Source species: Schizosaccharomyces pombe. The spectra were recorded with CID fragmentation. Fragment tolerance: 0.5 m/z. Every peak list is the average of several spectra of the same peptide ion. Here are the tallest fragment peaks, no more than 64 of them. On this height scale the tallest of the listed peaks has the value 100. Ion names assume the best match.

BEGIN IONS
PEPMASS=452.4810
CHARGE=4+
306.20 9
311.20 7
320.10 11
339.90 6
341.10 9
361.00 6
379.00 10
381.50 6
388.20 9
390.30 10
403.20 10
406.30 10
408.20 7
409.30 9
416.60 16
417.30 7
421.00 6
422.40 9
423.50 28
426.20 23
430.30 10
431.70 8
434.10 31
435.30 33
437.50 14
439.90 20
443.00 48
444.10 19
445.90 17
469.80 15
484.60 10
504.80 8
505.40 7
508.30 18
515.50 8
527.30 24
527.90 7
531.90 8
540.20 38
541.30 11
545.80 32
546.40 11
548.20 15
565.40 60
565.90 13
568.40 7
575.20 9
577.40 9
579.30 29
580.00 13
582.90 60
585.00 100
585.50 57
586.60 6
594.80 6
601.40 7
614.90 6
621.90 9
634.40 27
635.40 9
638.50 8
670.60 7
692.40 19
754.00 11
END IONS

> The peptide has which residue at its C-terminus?
K = lysine.

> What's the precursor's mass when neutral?
1805.895 Da, the result of (m/z minus 1.00728) times 4.

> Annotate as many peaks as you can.
341.10  y3 +GHK
601.40  y5 +FI
469.80  y8^2 +YSS
527.30  y9^2 +D
585.00  y10^2 +D
634.40  y11^2 +V
545.80  y15^3
540.20  b6
435.30  b9^2 +VDD
541.30  b6 iso1

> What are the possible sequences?
1. ATKPAAVDDYSSFIGHK | 99%

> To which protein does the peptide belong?
Probable Dol-P-Man:Man(7)GlcNAc(2)-PP-Dol alpha-1,6-mannosyltransferase (alg12, Q9USD4), residues 485 to 501.

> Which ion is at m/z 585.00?
At m/z 585.00 the ion is y10^2, which denotes the last 10 residues (DDYSSFIGHK), charge 2+.